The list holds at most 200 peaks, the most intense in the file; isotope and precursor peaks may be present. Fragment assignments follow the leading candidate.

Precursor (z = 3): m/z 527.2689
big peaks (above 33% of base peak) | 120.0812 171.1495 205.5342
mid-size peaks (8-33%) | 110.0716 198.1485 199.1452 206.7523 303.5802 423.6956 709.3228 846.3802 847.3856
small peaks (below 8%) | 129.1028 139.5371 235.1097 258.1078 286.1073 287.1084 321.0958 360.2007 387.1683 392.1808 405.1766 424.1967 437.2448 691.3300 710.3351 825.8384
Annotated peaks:
mz,ion
110.0716,imm(H)
120.0812,imm(F)
171.1495,a2
199.1452,b2
235.1097,int. FS
258.1078,int. EGA
360.2007,y4
423.6956,y8 2+
424.1967,y8 2+ 13C
691.3300,y13 2+
709.3228,y7
846.3802,y8
847.3856,y8 13C
Peptide call: VVFSSTIHGYEGAGR, fairly high
Modified residues: none; Elemental formula: C70H106N20O22; Calculated monoisotopic mass: 1578.7791 Da; Explained intensity: 52%; Bonds covered: 4 of 14; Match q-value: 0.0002; Protein match: tRNA(Met) cytidine acetyltransferase TmcA (tmcA, Q8U3G4); Protein positions: 399-413; Organism: Pyrococcus furiosus; Order not shown by the fragments: F3-I7, G9-E11, G12-R15

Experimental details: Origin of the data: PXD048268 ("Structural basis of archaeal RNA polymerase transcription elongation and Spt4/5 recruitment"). This sample is of Pyrococcus furiosus origin. Digestion of the proteins employed trypsin. The mass spectrometer used for acquisition was Q Exactive HF.